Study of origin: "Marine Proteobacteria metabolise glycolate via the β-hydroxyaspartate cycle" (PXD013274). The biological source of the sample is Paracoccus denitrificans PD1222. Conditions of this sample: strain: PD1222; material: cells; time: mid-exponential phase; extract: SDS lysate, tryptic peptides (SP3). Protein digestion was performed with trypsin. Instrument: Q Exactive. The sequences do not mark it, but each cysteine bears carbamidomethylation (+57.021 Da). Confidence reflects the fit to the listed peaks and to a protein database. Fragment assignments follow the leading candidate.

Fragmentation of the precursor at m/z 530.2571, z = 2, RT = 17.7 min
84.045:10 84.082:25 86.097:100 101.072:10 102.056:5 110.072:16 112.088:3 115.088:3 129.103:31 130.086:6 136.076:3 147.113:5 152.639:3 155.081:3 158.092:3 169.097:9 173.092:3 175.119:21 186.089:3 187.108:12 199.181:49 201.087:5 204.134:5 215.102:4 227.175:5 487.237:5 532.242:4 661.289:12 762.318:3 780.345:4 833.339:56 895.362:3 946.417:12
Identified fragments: 175.119: y1 +R, 532.242: y4 +NQD, 661.289: y5 +E, 833.339: y7 +GD, 946.417: y8 +L, 227.175: b2 +LL, 158.092: y1-NH3, 199.181: a2, 84.045: imm. E-H2O, 86.097: imm. L/I, 101.072: imm. Q, 102.056: imm. E, 112.088: imm. R-NH3
Possible identities:
- LLGDENQDR, probability 99%
Mods: none; Molecular formula: C42H70N14O18; Calculated monoisotopic mass: 1058.4993 Da; Mass error: +0.4 ppm; Backbone bonds with an ion: 5 of 8; From protein: Mammalian cell entry related domain protein (Pden_2315, A1B4G2); Location: 164-172; Organism: Paracoccus denitrificans; Residues the ladder does not order: G3-D4, N6-D8